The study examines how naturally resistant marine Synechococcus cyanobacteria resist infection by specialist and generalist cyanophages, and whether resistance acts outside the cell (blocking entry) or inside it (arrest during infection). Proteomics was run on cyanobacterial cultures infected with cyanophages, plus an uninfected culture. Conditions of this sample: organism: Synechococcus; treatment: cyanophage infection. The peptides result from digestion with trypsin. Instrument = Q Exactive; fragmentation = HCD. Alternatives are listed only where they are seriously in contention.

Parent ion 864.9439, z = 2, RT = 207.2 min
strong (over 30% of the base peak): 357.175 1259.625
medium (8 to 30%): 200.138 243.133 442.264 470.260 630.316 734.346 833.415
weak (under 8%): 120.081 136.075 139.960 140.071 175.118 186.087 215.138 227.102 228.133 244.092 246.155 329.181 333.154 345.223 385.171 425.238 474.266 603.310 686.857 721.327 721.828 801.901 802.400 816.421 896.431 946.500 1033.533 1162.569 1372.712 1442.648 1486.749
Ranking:
- IENLPESLVMEEVAR | 99%
Theoretical neutral mass: 1727.8764 Da
Precursor error: -1.8 ppm
Intensity explained: 85%
Bonds covered: 13 of 14
Order not fixed by the main ion series: I1-E2
Fragment annotation: 175.118 -> y1, 200.138 -> int(NL-CO), 215.138 -> a2, 227.102 -> int(PE), 228.133 -> int(NL), 243.133 -> b2, 244.092 -> int(EN), 246.155 -> y2, 329.181 -> a3, 345.223 -> y3, 357.175 -> b3, 442.264 -> a4, 470.260 -> b4, 474.266 -> y4, 603.310 -> y5, 630.316 -> y11 2+, 686.857 -> y12 2+, 734.346 -> y6, 833.415 -> y7, 946.500 -> y8, 1033.533 -> y9, 1162.569 -> y10, 1259.625 -> y11, 1372.712 -> y12, 1486.749 -> y13